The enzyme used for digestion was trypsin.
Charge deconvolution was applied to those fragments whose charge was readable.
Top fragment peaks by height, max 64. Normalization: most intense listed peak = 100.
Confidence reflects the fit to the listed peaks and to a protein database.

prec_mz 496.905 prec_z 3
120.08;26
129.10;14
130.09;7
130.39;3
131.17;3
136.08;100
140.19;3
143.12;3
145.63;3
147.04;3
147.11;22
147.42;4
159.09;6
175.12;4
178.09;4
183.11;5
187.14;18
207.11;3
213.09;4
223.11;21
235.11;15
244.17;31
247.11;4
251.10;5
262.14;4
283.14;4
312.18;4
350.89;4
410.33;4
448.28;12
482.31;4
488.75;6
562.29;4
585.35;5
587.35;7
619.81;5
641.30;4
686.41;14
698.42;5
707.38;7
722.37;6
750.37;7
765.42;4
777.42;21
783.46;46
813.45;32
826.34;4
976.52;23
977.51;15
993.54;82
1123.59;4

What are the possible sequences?
YSDFYDLHTSIK [0.99]

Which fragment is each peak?
120.08: imm. F, 129.10: y1-H2O, 130.09: y1-NH3, 136.08: imm. Y, 147.11: y1, 223.11: a2, 251.10: b2, 448.28: y4, 488.75: y8 2+, 562.29: y9 2+, 585.35: y5, 619.81: y10 2+, 698.42: y6, 813.45: y7, 976.52: y8, 1123.59: y9

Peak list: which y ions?
y1, y4, y5, y6, y7, y8, y9 and y10.

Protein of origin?
Sorting nexin-13-like isoform X1 (LOC113504493, A0A7E5WPB8, Trichoplusia ni), residues 716 to 727.

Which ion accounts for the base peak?
The ion imm. Y accounts for m/z 136.08: the immonium ion of tyrosine.